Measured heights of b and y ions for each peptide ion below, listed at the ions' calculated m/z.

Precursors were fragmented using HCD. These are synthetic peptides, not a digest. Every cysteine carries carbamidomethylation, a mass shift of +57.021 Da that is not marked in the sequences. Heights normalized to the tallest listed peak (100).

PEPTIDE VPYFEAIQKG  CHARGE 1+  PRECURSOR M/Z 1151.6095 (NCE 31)
197.128 14 b(2)
204.134 11 y(2)
360.192 24 b(3)
507.260 19 b(4)
516.314 19 y(5)
636.303 39 b(5)
707.340 100 b(6)
792.425 42 y(7)
820.424 41 b(7)
948.483 17 b(8)

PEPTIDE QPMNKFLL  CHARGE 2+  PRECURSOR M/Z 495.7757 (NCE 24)
132.102 100 y(1)
226.119 2 b(2)
245.186 44 y(2)
357.159 3 b(3)
383.220 12 y(6)++
392.254 6 y(3)
430.228 14 b(7)++
431.746 9 y(7)++
471.202 3 b(4)
520.349 15 y(4)
634.392 26 y(5)
765.433 24 y(6)
859.449 6 b(7)
862.486 3 y(7)

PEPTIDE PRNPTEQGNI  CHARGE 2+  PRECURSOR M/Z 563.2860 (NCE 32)
132.102 21 y(1)
246.145 18 y(2)
254.161 32 b(2)
283.656 6 b(5)++
303.166 8 y(3)
348.177 12 b(6)++
368.204 35 b(3)
412.206 31 b(7)++
431.225 5 y(4)
440.717 19 b(8)++
465.257 4 b(4)
497.739 36 b(9)++
566.305 39 b(5)
695.347 100 b(6)
758.368 6 y(7)
823.406 54 b(7)
880.427 65 b(8)
994.470 49 b(9)
1028.512 3 y(9)

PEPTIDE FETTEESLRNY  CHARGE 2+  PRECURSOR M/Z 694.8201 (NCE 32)
182.081 5 y(1)
277.118 92 b(2)
296.124 11 y(2)
378.166 15 b(3)
452.225 21 y(3)
479.214 1 b(4)
506.241 2 y(8)++
565.309 14 y(4)
608.256 2 b(5)
652.341 54 y(5)
781.384 74 y(6)
910.427 73 y(7)
1011.474 69 y(8)
1093.516 6 b(9)
1112.522 100 y(9)
1241.564 11 y(10)

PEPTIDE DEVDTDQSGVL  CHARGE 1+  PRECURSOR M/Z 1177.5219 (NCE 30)
245.077 100 b(2)
344.145 47 b(3)
459.172 31 b(4)
560.220 28 b(5)
675.247 26 b(6)
803.305 18 b(7)
890.337 15 b(8)
947.359 17 b(9)

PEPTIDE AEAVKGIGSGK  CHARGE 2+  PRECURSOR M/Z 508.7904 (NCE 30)
147.113 13 y(1)
201.087 77 b(2)
204.134 15 y(2)
272.124 87 b(3)
291.166 6 y(3)
323.698 14 y(7)++
348.188 19 y(4)
371.193 19 b(4)
373.232 8 y(8)++
408.751 100 y(9)++
461.272 9 y(5)
473.272 37 y(10)++
499.287 6 b(5)
518.293 80 y(6)
556.309 7 b(6)
646.388 87 y(7)
669.393 5 b(7)
726.414 4 b(8)
745.457 35 y(8)
813.446 5 b(9)
816.494 65 y(9)

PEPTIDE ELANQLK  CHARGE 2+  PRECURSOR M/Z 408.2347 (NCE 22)
147.113 31 y(1)
243.134 12 b(2)
251.653 1 y(4)++
260.197 32 y(2)
287.171 30 y(5)++
343.713 6 y(6)++
388.255 24 y(3)
502.298 55 y(4)
573.336 100 y(5)
686.420 3 y(6)

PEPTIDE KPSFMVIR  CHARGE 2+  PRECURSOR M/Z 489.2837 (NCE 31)
175.119 8 y(1)
226.155 9 b(2)
288.203 2 y(2)
387.271 3 y(3)
425.236 23 y(7)++
518.312 8 y(4)
665.380 16 y(5)
690.364 2 b(6)
752.412 42 y(6)
849.465 100 y(7)

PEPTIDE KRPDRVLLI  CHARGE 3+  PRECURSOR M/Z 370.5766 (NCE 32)
132.102 36 y(1)
245.186 3 y(2)
285.203 4 b(2)
327.196 43 b(5)++
376.730 31 b(6)++
433.272 100 b(7)++
489.814 32 b(8)++
491.314 2 y(8)++
497.283 6 b(4)
865.537 4 b(7)

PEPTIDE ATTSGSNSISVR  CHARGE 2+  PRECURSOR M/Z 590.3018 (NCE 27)
173.092 33 b(2)
175.119 11 y(1)
274.140 3 b(3)
274.187 6 y(2)
361.172 4 b(4)
361.219 39 y(3)
410.220 4 y(8)++
418.193 2 b(5)
453.736 12 y(9)++
474.303 15 y(4)
504.259 62 y(10)++
505.225 2 b(6)
554.783 11 y(11)++
561.336 23 y(5)
675.378 26 y(6)
706.300 2 b(8)
762.410 39 y(7)
819.432 100 y(8)
906.464 89 y(9)
1007.512 63 y(10)